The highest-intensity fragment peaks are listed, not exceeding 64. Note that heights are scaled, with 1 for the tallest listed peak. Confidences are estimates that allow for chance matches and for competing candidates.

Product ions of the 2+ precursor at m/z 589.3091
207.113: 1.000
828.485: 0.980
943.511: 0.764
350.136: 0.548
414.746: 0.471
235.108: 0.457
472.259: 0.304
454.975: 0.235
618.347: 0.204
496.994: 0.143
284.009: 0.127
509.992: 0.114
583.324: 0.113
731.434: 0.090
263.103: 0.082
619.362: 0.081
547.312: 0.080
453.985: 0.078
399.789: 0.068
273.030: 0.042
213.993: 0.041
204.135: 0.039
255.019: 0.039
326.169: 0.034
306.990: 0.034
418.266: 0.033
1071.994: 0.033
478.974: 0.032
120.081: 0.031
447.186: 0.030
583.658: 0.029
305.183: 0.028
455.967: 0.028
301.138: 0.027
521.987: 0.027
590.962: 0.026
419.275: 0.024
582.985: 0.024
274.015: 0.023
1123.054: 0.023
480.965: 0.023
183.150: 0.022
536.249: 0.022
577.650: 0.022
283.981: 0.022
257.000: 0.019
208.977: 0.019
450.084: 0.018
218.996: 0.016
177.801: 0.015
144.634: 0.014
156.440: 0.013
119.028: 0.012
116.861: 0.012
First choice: SFDPLAELTGK
Assignment confidence: 99%
PTMs: none | Molecular formula: C53H84N12O18 | Theoretical neutral mass: 1176.6027 Da | Precursor error: +0.8 ppm | Taxon: Homo sapiens | Measured neutral mass: 1176.604 Da
Marked peaks:
207.113: 1.000 <a2>
828.485: 0.980 <y8>
943.511: 0.764 <y9>
350.136: 0.548 <b3>
414.746: 0.471 <y8(2+)>
235.108: 0.457 <b2>
472.259: 0.304 <y9(2+)>
454.975: 0.235 <none>
618.347: 0.204 <y6>
496.994: 0.143 <none>
284.009: 0.127 <none>
509.992: 0.114 <none>
583.324: 0.113 <none>
731.434: 0.090 <y7>
263.103: 0.082 <int FD>
619.362: 0.081 <none>
547.312: 0.080 <y5>
453.985: 0.078 <none>
399.789: 0.068 <none>
273.030: 0.042 <none>
213.993: 0.041 <none>
204.135: 0.039 <y2>
255.019: 0.039 <none>
326.169: 0.034 <int DPL>
306.990: 0.034 <none>
418.266: 0.033 <y4>
1071.994: 0.033 <none>
478.974: 0.032 <none>
120.081: 0.031 <F immonium>
447.186: 0.030 <b4>
583.658: 0.029 <none>
305.183: 0.028 <y3>
455.967: 0.028 <none>
301.138: 0.027 <none>
521.987: 0.027 <none>
590.962: 0.026 <none>
419.275: 0.024 <none>
582.985: 0.024 <none>
274.015: 0.023 <none>
1123.054: 0.023 <none>
480.965: 0.023 <none>
183.150: 0.022 <none>
536.249: 0.022 <none>
577.650: 0.022 <none>
283.981: 0.022 <none>
257.000: 0.019 <none>
208.977: 0.019 <none>
450.084: 0.018 <none>
218.996: 0.016 <none>
177.801: 0.015 <none>
144.634: 0.014 <none>
156.440: 0.013 <none>
119.028: 0.012 <none>
116.861: 0.012 <none>

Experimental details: Taxon: Homo sapiens. Which fragmentation method? HCD.